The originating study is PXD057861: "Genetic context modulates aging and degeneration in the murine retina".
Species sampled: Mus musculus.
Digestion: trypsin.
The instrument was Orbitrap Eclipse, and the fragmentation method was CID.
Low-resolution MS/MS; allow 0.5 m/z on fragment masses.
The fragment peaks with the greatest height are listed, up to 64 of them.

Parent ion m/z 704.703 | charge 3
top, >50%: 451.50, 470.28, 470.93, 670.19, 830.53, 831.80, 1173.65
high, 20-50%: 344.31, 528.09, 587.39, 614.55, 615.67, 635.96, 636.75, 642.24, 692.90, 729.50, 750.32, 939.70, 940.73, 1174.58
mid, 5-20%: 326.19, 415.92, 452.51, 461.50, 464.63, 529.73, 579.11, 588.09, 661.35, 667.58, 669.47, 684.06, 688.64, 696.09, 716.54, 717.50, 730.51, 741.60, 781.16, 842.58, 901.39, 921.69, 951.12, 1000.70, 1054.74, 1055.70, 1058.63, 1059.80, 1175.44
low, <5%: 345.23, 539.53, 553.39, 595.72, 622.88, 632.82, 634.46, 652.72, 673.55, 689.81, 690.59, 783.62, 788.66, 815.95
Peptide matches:
1) (+304.21)-FTYNPMDPLDYK(+304.21), very high
Modified residues: a TMTpro tag on the N-terminus and a TMTpro tag on K12
Molecular formula: C86[13C]14H148N16[15N]4O27S
Monoisotopic mass: 2111.0895 Da
Explained intensity: 60%
Backbone bonds with an ion: 9 of 11
Protein match: Cone-rod homeobox protein (Crx, O54751)
Location: 278-289
Species: Mus musculus
Stretches of unproven order: F1-T2, P5-M6
Labelled peaks: 831.80: b11++, 830.53: b4, 1173.65: b7, 451.50: y1, 1174.58: b7 isotope, 939.70: y5, 614.55: y2, 642.24: y8++, 729.50: y3, 750.32: b10++, 940.73: y5 isotope, 587.39: b7++, 615.67: y2 isotope, 635.96: b8++, 528.09: y6++, 1058.63: b6, 1054.74: y6, 730.51: y3 isotope, 716.54: b3, 452.51: y1 isotope, 1055.70: y6 isotope, 921.69: y5-H2O, 688.64: a3, 842.58: y4, 717.50: b3 isotope, 553.39: b2